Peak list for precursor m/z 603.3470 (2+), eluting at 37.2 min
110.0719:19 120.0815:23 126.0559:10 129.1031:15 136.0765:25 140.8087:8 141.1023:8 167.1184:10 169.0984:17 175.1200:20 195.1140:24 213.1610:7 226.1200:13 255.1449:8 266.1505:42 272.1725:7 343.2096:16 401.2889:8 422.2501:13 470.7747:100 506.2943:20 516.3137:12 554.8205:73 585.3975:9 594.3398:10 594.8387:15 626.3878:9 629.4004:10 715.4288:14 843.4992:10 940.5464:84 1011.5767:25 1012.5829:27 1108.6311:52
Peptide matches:
1. PPAPQMIKAPR	99%
Theoretical neutral mass: 1204.6750 Da
Error: +3.6 ppm
Matched intensity: 80%
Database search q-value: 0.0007
Measured neutral mass: 1204.679 Da
Termini: one end was not made by the enzyme
Order not shown by the fragments: M6-K8
Matched peaks:
141.1023: PA-CO internal
167.1184: a2
169.0984: PA internal
175.1200: y1
195.1140: b2
226.1200: PQ internal
255.1449: y2-NH3
266.1505: b3
272.1725: y2
343.2096: y3
422.2501: y7(2+)
470.7747: y8(2+)
506.2943: y9(2+)
554.8205: y10(2+)
594.3398: parent-H2O(2+)
594.8387: parent-NH3(2+)
715.4288: y6
843.4992: y7
940.5464: y8
1011.5767: y9
1012.5829: y9 iso1
1108.6311: y10

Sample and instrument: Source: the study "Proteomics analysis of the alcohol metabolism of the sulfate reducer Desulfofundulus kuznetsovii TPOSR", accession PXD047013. Taxon: Desulfofundulus sp. TPOSR. Sample conditions: strain: TPOSR (DSM 110707); genome: GCF_011393055.1; material: cells; treatment: lactate (20 mM) as electron donor; time: mid-exponential phase. Enzyme: trypsin. Instrument: Orbitrap Exploris 480; fragmentation: HCD.